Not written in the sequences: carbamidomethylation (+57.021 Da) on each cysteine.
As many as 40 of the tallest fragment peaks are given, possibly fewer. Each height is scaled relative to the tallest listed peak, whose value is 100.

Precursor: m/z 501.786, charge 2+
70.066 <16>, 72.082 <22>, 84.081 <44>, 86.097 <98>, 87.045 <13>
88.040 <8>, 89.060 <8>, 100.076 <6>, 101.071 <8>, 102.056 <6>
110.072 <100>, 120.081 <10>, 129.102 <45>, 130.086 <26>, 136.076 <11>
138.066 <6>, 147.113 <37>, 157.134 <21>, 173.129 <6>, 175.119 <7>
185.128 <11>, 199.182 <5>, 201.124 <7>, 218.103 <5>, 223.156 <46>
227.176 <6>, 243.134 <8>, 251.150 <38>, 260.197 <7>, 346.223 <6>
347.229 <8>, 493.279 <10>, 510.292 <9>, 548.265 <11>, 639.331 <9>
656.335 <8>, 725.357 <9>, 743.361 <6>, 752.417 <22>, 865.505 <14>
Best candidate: HLIEYSLK [0.99]
Molecular formula: C47H75N11O13; Monoisotopic mass: 1001.5546 Da; Matched intensity: 79%; Bond coverage: 7 of 7; Protein: Meso-diaminopimelate D-dehydrogenase (ANACAC_02722, B0MGK4); Protein positions: 267-274; Taxon: Anaerostipes caccae; Measured neutral mass: 1001.557 Da; Order not shown by the fragments: none
Marked peaks: 84.08 (imm K-NH3) | 86.10 (imm L/I) | 102.06 (imm E) | 110.07 (imm H) | 129.10 (y_1-H2O) | 130.09 (y_1-NH3) | 136.08 (imm Y) | 147.11 (y_1) | 173.13 (SL-CO internal) | 199.18 (LI-CO internal) | 201.12 (SL internal) | 223.16 (a_2) | 227.18 (LI internal) | 243.13 (IE internal) | 251.15 (b_2) | 260.20 (y_2) | 346.22 (b_3-H2O) | 347.23 (y_3) | 493.28 (b_4) | 510.29 (y_4) | 639.33 (y_5) | 656.34 (b_5) | 725.36 (b_6-H2O) | 752.42 (y_6) | 865.51 (y_7)

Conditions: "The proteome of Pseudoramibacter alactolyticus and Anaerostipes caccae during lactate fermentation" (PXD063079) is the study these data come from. The study covers Anaerostipes caccae and Pseudoramibacter alactolyticus. Experimental condition: material: cells; time: mid-exponential phase. Enzyme used for proteolysis: trypsin. Note that the data were acquired on Q Exactive with HCD fragmentation.